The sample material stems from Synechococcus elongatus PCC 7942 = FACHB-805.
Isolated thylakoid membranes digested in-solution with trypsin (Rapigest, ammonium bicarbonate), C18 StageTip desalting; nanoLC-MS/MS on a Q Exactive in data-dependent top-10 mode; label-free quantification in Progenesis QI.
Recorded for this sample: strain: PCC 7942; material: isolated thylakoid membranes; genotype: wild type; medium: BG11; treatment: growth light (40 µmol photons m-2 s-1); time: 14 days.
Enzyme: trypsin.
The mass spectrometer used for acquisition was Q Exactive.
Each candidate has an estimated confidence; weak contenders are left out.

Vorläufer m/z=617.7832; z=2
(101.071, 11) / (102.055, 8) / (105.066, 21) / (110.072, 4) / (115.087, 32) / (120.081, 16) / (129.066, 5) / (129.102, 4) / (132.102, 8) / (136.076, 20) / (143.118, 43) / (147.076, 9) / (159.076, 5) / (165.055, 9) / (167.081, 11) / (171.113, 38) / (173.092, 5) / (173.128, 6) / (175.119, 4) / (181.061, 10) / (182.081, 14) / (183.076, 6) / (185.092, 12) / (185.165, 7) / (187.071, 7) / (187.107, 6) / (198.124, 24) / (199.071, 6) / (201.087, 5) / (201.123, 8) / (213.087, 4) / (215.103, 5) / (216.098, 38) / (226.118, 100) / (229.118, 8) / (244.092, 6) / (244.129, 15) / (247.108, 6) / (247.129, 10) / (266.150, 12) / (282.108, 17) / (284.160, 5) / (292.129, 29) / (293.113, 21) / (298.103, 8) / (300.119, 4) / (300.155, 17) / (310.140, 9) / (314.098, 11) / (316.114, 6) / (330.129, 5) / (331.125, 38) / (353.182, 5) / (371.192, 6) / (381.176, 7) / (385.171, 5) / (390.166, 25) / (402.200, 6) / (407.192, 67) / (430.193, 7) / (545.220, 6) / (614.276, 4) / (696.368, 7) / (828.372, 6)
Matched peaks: 101.071 immonium Q | 136.076 immonium Y | 182.081 y1+ | 199.071 b2-NH3+ | 216.098 b2+ | 266.150 internal PSV-H2O | 282.108 internal DPS-H2O | 284.160 internal PSV | 292.129 y2-H2O+ | 293.113 y2-NH3+ | 300.119 internal DPS | 310.140 y2+ | 314.098 b3-NH3+ | 330.129 internal DVD | 331.125 b3+ | 390.166 y3-NH3+ | 402.200 a4+ | 407.192 y3+ | 430.193 b4+ | 545.220 b5+ | 828.372 b8+
Matches:
1) SQDVDPSVPQY, 99%
Modifications: none
Monoisotopic mass: 1233.5513 Da
Error: +0.4 ppm
Explained intensity: 40%
Bond coverage: 7 of 10
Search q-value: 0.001
Precursor neutral mass: 1233.552 Da